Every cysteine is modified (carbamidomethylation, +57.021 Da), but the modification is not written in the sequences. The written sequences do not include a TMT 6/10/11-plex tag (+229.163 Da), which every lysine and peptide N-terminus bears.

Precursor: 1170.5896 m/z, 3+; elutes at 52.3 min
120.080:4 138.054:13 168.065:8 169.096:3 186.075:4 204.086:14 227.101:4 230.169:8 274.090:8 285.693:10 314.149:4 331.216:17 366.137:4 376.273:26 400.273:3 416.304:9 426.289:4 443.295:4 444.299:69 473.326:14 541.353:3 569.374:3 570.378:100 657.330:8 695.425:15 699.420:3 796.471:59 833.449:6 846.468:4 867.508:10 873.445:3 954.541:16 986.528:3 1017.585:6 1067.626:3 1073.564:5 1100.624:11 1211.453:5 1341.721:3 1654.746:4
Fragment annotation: y1+ = 376.273 | y2+ = 473.326 | y3+ = 570.378 | y3++ = 285.693 | y4+ = 699.420 | y5+ = 796.471 | y6+ = 867.508 | y7+ = 954.541 | y8+ = 1067.626 | b1+ = 331.216 | b2+ = 444.299 | b3+ = 541.353 | b5+ = 695.425 | b8+ = 1017.585 | b13+ = 1654.746 | b2-H2O+ = 426.289 | b9-H3PO4+ = 1100.624 | a2+ = 416.304 | internal AP = 169.096 | internal PE = 227.101 | immonium F = 120.080 | tag ion = 230.169
Likeliest peptide: TIPPGPPQT[Phospho]PDEDPFSALGDTLSAPEPPK
Confidence: fairly high, 95%
Theoretical neutral mass: 3508.7420 Da
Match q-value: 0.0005
Source protein: Calpastatin (cast, A0A8M3ALB2)
Position in protein: 504-532
Taxon: Danio rerio
Observed mass: 3508.747 Da
Residues whose order the peaks leave open: P4-G5, P6-Q8, T9-D13, P14-T21

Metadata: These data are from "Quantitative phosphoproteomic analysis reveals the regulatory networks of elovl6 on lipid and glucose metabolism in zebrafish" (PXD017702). Sample species: Danio rerio. Liver lysis in 8 M urea, trypsin digestion, TMT labelling and pooling, high-pH reverse-phase fractionation into 6 fractions, IMAC phosphopeptide enrichment; nanoLC (EASY-nLC 1000) Q Exactive Plus DDA, HCD. Digestion was done with trypsin. Spectra were recorded on Q Exactive Plus using HCD fragmentation.